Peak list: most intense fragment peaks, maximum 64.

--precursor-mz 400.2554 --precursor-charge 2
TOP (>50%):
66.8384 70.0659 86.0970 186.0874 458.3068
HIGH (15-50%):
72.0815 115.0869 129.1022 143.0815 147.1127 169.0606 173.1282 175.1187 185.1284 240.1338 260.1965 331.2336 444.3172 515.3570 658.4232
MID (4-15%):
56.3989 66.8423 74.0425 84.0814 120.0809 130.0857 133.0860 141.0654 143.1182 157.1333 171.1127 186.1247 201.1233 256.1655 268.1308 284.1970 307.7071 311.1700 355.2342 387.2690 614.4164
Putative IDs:
#1 ANVALALK 99%
Mods: none; Elemental formula: C36H66N10O10; Calculated mass: 798.4963 Da; Precursor mass error: -0.1 ppm; Matched intensity: 51%; Bond coverage: 6 of 7; Organism: Caulobacter vibrioides; Observed mass: 798.496 Da
Peaks accounted for: {"72.0815": "Imm-V", "84.0814": "Imm-K-NH3", "86.0970": "Imm-L/I", "129.1022": "y1-H2O", "130.0857": "y1-NH3", "143.1182": "int VA-CO", "147.1127": "y1", "157.1333": "int AL-CO", "169.0606": "b2-NH3", "171.1127": "int VA", "185.1284": "int AL", "186.0874": "b2", "256.1655": "int ALA", "260.1965": "y2", "268.1308": "b3-NH3", "284.1970": "int VAL", "331.2336": "y3", "355.2342": "int VALA", "444.3172": "y4", "515.3570": "y5"}

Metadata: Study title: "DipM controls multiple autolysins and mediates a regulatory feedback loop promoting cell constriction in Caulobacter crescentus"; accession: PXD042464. Taxonomy: Caulobacter vibrioides. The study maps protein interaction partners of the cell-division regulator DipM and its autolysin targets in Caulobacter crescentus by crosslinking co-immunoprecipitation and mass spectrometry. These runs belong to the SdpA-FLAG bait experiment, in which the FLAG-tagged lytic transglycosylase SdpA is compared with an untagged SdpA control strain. Experimental condition: strain: NA1000 derivative; material: cells; extract: anti-FLAG co-immunoprecipitation after formaldehyde crosslinking. Enzyme: trypsin. The fragmentation method was HCD, and the measurements were made on Q Exactive Plus.